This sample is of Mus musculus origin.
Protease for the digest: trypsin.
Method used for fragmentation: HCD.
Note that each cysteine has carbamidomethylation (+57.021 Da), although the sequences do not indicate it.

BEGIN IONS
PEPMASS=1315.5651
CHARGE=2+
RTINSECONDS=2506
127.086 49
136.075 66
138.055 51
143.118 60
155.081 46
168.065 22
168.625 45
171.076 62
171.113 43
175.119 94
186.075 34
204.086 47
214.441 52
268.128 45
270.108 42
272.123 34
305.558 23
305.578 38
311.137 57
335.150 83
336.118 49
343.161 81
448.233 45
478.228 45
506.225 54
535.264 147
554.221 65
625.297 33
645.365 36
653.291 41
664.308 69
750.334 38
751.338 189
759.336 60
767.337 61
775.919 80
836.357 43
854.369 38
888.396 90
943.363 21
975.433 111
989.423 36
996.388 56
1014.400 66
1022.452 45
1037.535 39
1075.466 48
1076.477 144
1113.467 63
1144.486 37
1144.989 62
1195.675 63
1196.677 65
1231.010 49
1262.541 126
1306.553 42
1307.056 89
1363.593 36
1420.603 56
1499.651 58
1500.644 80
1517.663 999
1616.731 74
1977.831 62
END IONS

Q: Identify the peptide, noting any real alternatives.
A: AVGDYFGGSCVPGTGETSHSESLCR
Confidence: 99%

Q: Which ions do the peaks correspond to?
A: 1517.663 [y14], 751.338 [y6], 535.264 [y4], 1076.477 [y9], 1262.541 [y11], 975.433 [y8], 175.119 [y1], 888.396 [y7], 1307.056 [parent-NH3²⁺], 335.150 [y2], 343.161 [b4], 1500.644 [y14-NH3], 1616.731 [y15], 664.308 [y5], 136.075 [imm Y], 1014.400 [b10], 1113.467 [b11], 1144.989 [y21²⁺ isotope], 1977.831 [y19], 767.337 [b8], 759.336 [y14²⁺], 143.118 [a2], 1499.651 [y14-H2O], 311.137 [internal-YF], 1420.603 [y13], 996.388 [b10-H2O], 506.225 [b5], 336.118 [internal-GDY], 127.086 [internal-PG-CO], 155.081 [internal-PG], 478.228 [a5], 448.233 [y3], 171.113 [b2], 836.357 [b9-H2O], 1306.553 [parent-H2O²⁺], 653.291 [b6], 750.334 [y14-H2O²⁺], 854.369 [b9], 1144.486 [y21²⁺], 989.423 [y19²⁺], 1363.593 [y12], 272.123 [internal-VGD], 625.297 [a6]

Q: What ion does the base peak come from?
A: m/z 1517.663, ion y14, the last 14 residues (PGTGETSHSESLCR), charge 1+.

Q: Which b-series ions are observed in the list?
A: b2, b4, b5, b6, b8, b9, b10 and b11.